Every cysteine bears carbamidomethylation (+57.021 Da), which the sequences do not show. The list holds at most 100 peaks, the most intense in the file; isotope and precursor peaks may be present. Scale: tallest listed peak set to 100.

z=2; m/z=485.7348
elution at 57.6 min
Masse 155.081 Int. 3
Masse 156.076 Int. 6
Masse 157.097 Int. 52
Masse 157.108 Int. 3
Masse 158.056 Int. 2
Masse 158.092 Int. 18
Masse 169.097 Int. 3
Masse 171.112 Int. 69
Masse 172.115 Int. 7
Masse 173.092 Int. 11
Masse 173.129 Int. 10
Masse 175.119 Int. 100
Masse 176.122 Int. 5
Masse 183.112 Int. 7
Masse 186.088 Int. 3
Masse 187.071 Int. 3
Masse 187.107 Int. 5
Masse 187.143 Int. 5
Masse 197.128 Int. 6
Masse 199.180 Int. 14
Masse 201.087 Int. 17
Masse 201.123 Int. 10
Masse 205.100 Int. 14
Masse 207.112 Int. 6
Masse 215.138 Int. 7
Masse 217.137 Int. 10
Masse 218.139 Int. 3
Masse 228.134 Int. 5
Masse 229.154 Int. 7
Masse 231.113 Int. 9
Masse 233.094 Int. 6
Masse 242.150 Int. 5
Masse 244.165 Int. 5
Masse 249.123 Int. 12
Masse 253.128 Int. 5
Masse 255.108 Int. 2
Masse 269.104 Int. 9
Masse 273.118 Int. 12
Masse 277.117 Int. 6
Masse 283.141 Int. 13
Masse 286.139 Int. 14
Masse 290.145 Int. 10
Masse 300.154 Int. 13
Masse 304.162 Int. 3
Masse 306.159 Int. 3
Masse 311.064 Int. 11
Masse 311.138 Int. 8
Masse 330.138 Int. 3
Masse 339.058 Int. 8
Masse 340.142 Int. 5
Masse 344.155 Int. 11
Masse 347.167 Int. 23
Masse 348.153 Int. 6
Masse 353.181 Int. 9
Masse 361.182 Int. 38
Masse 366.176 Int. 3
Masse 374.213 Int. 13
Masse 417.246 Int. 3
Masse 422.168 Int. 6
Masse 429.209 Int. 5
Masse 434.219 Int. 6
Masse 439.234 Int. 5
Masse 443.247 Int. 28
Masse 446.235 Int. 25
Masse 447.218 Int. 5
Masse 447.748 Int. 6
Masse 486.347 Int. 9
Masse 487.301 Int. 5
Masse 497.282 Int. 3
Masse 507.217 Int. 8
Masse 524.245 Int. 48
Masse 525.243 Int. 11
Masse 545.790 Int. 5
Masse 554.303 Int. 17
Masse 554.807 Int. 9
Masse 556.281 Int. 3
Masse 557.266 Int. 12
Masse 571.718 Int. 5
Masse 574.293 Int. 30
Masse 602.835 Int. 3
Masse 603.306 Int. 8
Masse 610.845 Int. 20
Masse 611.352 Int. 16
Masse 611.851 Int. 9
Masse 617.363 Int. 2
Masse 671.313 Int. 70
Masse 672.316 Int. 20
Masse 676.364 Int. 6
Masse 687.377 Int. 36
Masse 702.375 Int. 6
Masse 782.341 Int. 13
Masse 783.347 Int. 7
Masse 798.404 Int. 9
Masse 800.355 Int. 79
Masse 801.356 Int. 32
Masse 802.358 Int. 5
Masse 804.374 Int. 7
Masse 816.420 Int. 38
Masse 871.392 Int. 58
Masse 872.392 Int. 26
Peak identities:
* 175.119 = y1
* 290.145 = y2
* 361.182 = y3
* 524.245 = y4
* 671.313 = y5
* 800.355 = y6
* 871.392 = y7
* 171.112 = b2
* 300.154 = b3
* 447.218 = b4
* 157.108 = y1-H2O
* 158.092 = y1-NH3
* 273.118 = y2-NH3
* 344.155 = y3-NH3
* 507.217 = y4-NH3
* 782.341 = y6-H2O
* 429.209 = b4-H2O
* 173.092 = internal-AE-CO
* 187.071 = internal-AD
* 201.087 = internal-AE
* 249.123 = internal-EF-CO
* 277.117 = internal-EF
* 283.141 = internal-FY-CO
* 311.138 = internal-FY
* 348.153 = internal-AEF
* 172.115 = b2 isotope
* 176.122 = y1 isotope
* 525.243 = y4 isotope
* 672.316 = y5 isotope
* 783.347 = y6-H2O isotope
* 801.356 = y6 isotope
* 802.358 = y6 2nd isotope
* 872.392 = y7 isotope
ID: VAEFYADR
Confidence: 0.99
Matched intensity: 54% | Cleavages seen: 7 of 7 | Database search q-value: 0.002 | Source protein: 2,4-dienoyl-CoA reductase (fadH, Q5LMH7) | Protein positions: 40-47 | Organism: Ruegeria pomeroyi | Observed mass: 969.455 Da | Residues the ladder does not order: none

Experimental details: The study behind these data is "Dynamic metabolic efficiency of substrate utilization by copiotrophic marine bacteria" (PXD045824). Species in the dataset: Alteromonas macleodii and Ruegeria pomeroyi DSS-3. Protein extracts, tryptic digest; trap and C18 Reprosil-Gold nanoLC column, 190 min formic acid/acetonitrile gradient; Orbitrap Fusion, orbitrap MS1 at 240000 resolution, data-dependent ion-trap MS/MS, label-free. Sample details: strain: DSS-3; material: cells; medium: acetate. Proteins were subjected to digestion with trypsin. Instrument | Orbitrap Fusion.